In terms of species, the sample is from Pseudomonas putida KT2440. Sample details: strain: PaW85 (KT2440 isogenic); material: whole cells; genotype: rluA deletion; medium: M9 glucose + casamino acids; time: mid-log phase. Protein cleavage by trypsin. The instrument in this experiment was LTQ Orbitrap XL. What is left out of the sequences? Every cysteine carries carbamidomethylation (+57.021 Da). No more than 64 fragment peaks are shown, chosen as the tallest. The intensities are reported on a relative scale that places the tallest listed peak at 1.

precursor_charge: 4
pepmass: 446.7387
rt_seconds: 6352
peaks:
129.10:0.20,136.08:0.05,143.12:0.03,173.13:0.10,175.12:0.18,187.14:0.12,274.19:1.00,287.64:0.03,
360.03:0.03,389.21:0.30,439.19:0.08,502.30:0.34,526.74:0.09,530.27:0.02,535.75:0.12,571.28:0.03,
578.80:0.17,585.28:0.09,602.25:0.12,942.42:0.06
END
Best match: VSHDYPDKQVLLDVR
Reliability: very strong
Alternative assignments: nothing close
PTMs: none | Explained intensity: 77% | Bond coverage: 9 of 14 | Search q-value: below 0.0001 | Protein match: 8-oxo-dGTP diphosphatase (PP_1348, Q88N67) | Residues: 71-85 | Observed mass: 1782.926 Da
What each peak is: 175.12 (y1+), 274.19 (y2+), 389.21 (y3+), 502.30 (y4+), 439.19 (b4+), 602.25 (b5+), 942.42 (b8+), 535.75 (b9++), 585.28 (b10++), 526.74 (b9-H2O++), 136.08 (Imm-Y)